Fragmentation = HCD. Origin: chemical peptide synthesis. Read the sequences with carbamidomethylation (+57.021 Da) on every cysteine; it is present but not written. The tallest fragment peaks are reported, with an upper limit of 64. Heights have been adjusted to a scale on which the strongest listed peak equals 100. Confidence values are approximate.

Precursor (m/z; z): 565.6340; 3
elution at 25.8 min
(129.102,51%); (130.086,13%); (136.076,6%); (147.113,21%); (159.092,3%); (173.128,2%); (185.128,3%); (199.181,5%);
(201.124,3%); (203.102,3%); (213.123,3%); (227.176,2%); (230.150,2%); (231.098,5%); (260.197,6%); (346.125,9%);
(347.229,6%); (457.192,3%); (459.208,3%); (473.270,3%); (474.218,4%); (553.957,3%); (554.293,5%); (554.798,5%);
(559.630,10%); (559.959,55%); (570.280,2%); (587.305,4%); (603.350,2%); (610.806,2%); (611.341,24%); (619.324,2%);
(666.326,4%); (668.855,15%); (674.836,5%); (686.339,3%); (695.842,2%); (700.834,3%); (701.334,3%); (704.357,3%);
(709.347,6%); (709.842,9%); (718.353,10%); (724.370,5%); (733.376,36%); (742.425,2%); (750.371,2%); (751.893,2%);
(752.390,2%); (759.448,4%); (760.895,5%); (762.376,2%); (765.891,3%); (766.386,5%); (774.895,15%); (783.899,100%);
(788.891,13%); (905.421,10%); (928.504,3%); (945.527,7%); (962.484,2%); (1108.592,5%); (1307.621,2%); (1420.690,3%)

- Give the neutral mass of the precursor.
  The neutral mass is 1693.880 Da, from (m/z − 1.00728) × 3.

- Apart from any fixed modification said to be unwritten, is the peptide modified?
  Modifications to report: none.

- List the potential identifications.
  KTEDLYWRQQSLK
Match confidence: firm, 99%
Other candidates: none

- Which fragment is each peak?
  * 129.102 = y1-H2O
* 130.086 = y1-NH3
* 136.076 = Imm-Y
* 147.113 = y1
* 159.092 = Imm-W
* 173.128 = internal SL-CO
* 201.124 = internal SL
* 203.102 = internal TE-CO
* 213.123 = b2-NH3
* 230.150 = b2
* 231.098 = internal TE
* 260.197 = y2
* 346.125 = internal TED
* 347.229 = y3
* 457.192 = b4-NH3
* 459.208 = internal TEDL
* 473.270 = y7²⁺
* 474.218 = b4
* 554.798 = y8²⁺
* 559.630 = p-H2O³⁺
* 559.959 = p-NH3³⁺
* 570.280 = b5-NH3
* 587.305 = b5
* 603.350 = y5
* 610.806 = b9²⁺
* 611.341 = y9²⁺
* 666.326 = b10-NH3²⁺
* 668.855 = y10²⁺
* 674.836 = b10²⁺
* 709.347 = b11-H2O²⁺
* 709.842 = b11-NH3²⁺
* 718.353 = b11²⁺
* 724.370 = y11-H2O²⁺
* 733.376 = y11²⁺
* 742.425 = y6-NH3
* 750.371 = b6
* 759.448 = y6
* 765.891 = b12-H2O²⁺
* 766.386 = b12-NH3²⁺
* 774.895 = b12²⁺
* 783.899 = y12²⁺
* 928.504 = y7-NH3
* 945.527 = y7
* 1108.592 = y8

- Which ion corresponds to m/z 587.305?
  m/z 587.305 is b5: the first 5 residues (KTEDL), charge 1+.

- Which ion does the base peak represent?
  m/z 783.899: y12²⁺, the last 12 residues (TEDLYWRQQSLK), charge 2+.